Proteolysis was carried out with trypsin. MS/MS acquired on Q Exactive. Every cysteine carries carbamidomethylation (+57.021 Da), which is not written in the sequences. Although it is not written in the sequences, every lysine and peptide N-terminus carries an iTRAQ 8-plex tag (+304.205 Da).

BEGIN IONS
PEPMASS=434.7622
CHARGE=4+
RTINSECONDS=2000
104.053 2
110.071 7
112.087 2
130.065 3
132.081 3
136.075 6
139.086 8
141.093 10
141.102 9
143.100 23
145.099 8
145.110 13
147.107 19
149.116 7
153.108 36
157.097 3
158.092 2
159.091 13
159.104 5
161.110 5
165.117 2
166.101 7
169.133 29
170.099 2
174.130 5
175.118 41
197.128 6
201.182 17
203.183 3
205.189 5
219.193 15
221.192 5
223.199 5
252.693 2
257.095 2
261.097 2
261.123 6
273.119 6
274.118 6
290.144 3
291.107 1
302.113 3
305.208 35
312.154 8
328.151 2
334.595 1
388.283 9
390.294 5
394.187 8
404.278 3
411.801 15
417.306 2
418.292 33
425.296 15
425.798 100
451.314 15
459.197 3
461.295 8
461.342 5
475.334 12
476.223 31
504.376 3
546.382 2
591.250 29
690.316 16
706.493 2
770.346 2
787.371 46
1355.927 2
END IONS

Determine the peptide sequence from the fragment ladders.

The precursor has m/z 434.7622 and charge 4+, which gives a neutral mass of 1735.020 Da.

From a start of water plus a proton (19.018), the y ions read from the C-terminal end:
y1 175.118: +156.100 = R
y2 290.144: +115.026 = tentatively D
y3 476.223: +186.079 = W
y4 591.250: +115.027 = D
y5 690.316: +99.066 = V
y6 787.371: +97.055 = P
MH+ minus the last y ion: 948.66 = a gap of unknown composition

Combined: <948.66>PVDW<115.026>R. These steps give only the mass of each gap.

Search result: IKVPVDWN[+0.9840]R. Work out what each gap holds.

948.66 Da is [+304.2054]-IK[+304.2054]V, whose residues add up to 948.658.
115.026 Da is N[+0.9840], whose residues add up to 115.027.
The whole peptide comes to 1735.024 Da, against 1735.020 measured.

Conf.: 0.99
Peak assignments: 175.12 = y1 | 290.14 = y2 | 476.22 = y3 | 591.25 = y4 | 690.32 = y5 | 787.37 = y6 | 394.19 = y6++ | 418.29 = b1 | 425.80 = b2++ | 475.33 = b3++ | 158.09 = y1-NH3 | 273.12 = y2-NH3 | 459.20 = y3-NH3 | 770.35 = y6-NH3 | 390.29 = a1 | 169.13 = int(VP-CO) | 197.13 = int(VP) | 274.12 = int(DW-CO) | 302.11 = int(DW) | 312.15 = int(PVD) | 112.09 = imm. R-NH3 | 159.09 = imm. W | 305.21 = cleaved tag